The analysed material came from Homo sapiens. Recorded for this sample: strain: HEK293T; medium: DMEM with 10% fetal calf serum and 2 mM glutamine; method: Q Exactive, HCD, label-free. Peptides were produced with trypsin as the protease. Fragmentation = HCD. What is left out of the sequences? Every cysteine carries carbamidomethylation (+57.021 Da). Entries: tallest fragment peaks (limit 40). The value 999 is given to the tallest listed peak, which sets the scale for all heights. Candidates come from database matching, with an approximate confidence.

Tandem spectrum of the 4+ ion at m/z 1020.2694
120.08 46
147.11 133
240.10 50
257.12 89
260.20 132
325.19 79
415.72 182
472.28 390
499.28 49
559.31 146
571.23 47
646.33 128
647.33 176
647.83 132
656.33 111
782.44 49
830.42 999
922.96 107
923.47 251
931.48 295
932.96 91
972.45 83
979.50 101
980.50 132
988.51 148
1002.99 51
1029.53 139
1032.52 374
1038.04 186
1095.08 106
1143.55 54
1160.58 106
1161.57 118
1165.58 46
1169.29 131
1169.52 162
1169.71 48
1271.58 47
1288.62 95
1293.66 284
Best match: VSVNVSSHIGANQPLNSSALVISDSALEQQTTPSSSPDIK
Estimated confidence: 90%
Calculated monoisotopic mass: 4077.0502 Da
Mass error: -0.4 ppm
Backbone bonds with an ion: 16 of 39
Protein match: DNA-binding protein RFX7 (RFX7, Q2KHR2)
Residues: 718-757
Organism: Homo sapiens
Measured neutral mass: 4077.048 Da
Order not fixed by the main ion series: V1-V5, S6-G10, A11-N12, P14-L20, I22-E28, P33-S34, P37-D38
Peaks accounted for: 147.11 (y1) | 257.12 (QQ internal) | 260.20 (y2) | 325.19 (PLN internal) | 415.72 (y8^2) | 472.28 (y4) | 499.28 (b5) | 559.31 (y5) | 571.23 (PSSSPD internal) | 646.33 (y6) | 647.33 (b13^2) | 656.33 (b7-NH3) | 830.42 (y8) | 922.96 (b19-H2O^2) | 923.47 (b19-NH3^2) | 931.48 (y9) | 979.50 (b20-H2O^2) | 980.50 (b10) | 988.51 (b20^2) | 1029.53 (b21-NH3^2) | 1032.52 (y10) | 1038.04 (b21^2) | 1143.55 (y11-NH3) | 1160.58 (y11) | 1165.58 (b12) | 1288.62 (y12) | 1293.66 (b13)